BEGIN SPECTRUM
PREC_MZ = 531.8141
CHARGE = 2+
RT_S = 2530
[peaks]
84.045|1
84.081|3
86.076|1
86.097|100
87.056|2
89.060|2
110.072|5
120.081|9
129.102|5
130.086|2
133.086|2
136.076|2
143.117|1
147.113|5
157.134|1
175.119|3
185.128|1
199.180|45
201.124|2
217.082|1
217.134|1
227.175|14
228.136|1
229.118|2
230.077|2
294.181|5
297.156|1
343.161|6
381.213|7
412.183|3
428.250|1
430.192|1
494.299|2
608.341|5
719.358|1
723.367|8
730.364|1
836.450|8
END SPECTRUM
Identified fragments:
y(1) 147.11
y(2) 294.18
y(3) 381.21
y(4) 494.30
y(5) 608.34
y(6) 723.37
y(7) 836.45
b(2) 227.18
y(1)-H2O 129.10
y(1)-NH3 130.09
a(2) 199.18
internal-LS 201.12
internal-NL 228.14
internal-ID 229.12
internal-DN 230.08
internal-IDN 343.16
internal-DNLS 430.19
imm K-NH3 84.08
imm L/I 86.10
imm N 87.06
imm F 120.08
Best candidate: LLIDNLSFK [confident]
Mods: none
Molecular formula: C50H83N11O14
Calculated monoisotopic mass: 1061.6121 Da
Precursor mass error: +1.5 ppm
Explained intensity: 89%
Cleavages seen: 7 of 8
Order not fixed by the main ion series: none

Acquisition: Cleaved with trypsin. The mass spectrometer used for acquisition was Q Exactive.